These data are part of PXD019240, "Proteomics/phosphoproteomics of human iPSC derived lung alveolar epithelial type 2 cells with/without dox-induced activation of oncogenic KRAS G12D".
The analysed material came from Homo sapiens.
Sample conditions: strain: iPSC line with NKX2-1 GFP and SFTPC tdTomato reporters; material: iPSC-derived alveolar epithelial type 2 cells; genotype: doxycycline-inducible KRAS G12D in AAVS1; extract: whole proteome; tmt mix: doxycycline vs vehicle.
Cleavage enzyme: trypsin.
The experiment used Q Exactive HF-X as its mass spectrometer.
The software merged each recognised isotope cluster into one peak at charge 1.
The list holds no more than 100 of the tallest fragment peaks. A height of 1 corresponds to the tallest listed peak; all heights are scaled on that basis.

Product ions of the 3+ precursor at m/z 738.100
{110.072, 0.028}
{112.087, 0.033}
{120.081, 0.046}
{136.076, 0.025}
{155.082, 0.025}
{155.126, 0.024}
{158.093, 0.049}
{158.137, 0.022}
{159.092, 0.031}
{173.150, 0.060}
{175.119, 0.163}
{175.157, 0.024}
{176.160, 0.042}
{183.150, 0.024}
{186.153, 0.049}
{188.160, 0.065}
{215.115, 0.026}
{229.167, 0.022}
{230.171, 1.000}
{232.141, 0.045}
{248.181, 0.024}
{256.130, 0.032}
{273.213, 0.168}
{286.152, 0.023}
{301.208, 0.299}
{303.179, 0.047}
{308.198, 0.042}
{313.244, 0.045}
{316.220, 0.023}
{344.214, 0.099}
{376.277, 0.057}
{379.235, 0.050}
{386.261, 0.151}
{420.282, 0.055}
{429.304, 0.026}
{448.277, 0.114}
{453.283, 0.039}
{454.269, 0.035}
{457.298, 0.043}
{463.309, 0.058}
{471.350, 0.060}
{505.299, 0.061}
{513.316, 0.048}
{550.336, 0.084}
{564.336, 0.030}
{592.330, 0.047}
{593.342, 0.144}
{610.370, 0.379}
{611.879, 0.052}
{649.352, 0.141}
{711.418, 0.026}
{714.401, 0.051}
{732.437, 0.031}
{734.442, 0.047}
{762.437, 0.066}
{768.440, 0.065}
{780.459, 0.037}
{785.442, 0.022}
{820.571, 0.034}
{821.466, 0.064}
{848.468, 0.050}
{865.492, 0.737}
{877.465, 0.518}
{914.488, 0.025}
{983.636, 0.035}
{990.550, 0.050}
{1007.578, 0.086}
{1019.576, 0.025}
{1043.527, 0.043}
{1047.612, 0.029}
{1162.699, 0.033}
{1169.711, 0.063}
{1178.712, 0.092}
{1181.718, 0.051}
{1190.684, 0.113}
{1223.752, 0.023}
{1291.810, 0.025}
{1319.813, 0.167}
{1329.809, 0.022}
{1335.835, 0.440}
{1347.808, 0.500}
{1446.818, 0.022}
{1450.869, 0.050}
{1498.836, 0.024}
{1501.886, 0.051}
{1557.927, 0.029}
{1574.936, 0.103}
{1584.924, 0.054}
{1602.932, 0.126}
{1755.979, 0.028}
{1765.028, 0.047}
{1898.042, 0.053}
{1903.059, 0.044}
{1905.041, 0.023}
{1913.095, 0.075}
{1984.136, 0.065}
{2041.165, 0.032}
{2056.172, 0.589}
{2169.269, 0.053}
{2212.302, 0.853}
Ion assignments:
y1 +R: 175.119
y2 +G: 232.141
y3 +A: 303.179
y5 +PI: 513.316
y6 +P: 610.370
y7 +T: 711.418
y8 +G: 768.440
y9 +P: 865.492
y10²⁺ +K(+229.16): 611.879
y11 +I: 1335.835
y12 +D: 1450.869
y16: 1765.028
b1 +(+229.16)-A: 301.208
b2 +F: 448.277
b3 +G: 505.299
b4 +S: 592.330
b5 +G: 649.352
b6 +I: 762.437
b7 +D: 877.465
b8 +I: 990.550
b9 +K(+229.16): 1347.808
b11 +PG: 1501.886
b12 +T: 1602.932
y1-NH3: 158.093
y2-NH3: 215.115
y3-NH3: 286.152
y6-NH3: 593.342
y9-NH3: 848.468
b9-H2O: 1329.809
b12-H2O: 1584.924
a1: 273.213
a2: 420.282
a4: 564.336
a6: 734.442
a9: 1319.813
a12: 1574.936
parent: 2212.302
internal PG: 155.082
internal PGT: 256.130
internal PPI: 308.198
internal PPIA: 379.235
internal IK(+229.16): 471.350
imm. R-NH3: 112.087
imm. F: 120.081
intact tag: 230.171
Matches:
- (+229.16)-AFGSGIDIK(+229.16)PGTPPIAGR (confidence 99%)
Theoretical neutral mass: 2211.2781 Da | Matched intensity: 70% | From protein: Protein PRRC2C (PRRC2C, Q9Y520) | Residues: 2662-2679 | Observed mass: 2211.278 Da